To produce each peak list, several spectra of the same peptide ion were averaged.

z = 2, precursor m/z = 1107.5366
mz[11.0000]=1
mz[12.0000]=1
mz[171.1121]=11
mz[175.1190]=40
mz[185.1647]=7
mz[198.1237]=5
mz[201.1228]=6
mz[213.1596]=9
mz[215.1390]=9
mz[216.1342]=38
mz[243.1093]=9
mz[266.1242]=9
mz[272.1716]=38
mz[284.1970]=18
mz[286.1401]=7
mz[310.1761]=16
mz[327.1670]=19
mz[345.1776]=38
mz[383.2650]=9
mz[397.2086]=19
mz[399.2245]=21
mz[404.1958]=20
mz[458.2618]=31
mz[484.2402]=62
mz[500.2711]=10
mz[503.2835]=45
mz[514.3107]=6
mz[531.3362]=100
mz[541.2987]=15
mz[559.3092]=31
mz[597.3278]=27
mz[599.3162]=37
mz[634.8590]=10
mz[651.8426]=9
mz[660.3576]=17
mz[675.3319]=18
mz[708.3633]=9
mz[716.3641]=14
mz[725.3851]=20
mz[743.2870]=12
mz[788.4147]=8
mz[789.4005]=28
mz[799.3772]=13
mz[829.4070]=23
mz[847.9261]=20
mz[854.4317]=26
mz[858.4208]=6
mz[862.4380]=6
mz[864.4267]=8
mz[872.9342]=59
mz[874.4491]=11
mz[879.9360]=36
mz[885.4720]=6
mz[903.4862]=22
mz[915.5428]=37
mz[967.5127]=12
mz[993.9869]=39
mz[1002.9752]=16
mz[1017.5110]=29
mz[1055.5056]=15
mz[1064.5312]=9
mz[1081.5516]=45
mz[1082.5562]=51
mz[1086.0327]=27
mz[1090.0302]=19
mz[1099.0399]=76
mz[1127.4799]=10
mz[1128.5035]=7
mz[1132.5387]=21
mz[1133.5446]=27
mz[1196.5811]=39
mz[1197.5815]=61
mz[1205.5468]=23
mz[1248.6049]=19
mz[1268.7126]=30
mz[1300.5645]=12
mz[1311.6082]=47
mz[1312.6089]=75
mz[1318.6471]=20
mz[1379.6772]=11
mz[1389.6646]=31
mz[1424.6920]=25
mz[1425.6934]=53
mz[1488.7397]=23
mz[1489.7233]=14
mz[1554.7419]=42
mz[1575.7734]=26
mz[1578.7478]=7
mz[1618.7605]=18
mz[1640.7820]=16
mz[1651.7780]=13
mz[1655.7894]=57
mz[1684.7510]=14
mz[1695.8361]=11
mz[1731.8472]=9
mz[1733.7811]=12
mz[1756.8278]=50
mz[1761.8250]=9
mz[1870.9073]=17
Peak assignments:
198.1237 b2-H2O
201.1228 int. IS
215.1390 int. LT
216.1342 b2
310.1761 y2
327.1670 b3-H2O
345.1776 b3
397.2086 y3
458.2618 b4
484.2402 y4
541.2987 b5-H2O
559.3092 b5
597.3278 y5
660.3576 b6
708.3633 y6-NH3
725.3851 y6
789.4005 b7
854.4317 y7
885.4720 b8-NH3
967.5127 y8
1017.5110 b9
1055.5056 y18-NH3^2
1064.5312 y9-H2O
1082.5562 y9
1099.0399 precursor-NH3^2
1132.5387 b10
1133.5446 b10+i
1197.5815 y10
1312.6089 y11
1425.6934 y12
1489.7233 b13
1554.7419 y13
1655.7894 y14
1756.8278 y15
Sequence: SKELTTEIDN[+0.9840]N[+0.9840]IEQISSYK (0.99)
Modifications: deamidation on N10 and deamidation on N11
Elemental formula: C94H152N22O39
Calculated mass: 2213.0587 Da
Intensity explained: 44%
Bond coverage: 16 of 18

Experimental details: The sample material stems from Escherichia coli. Fragmented using HCD.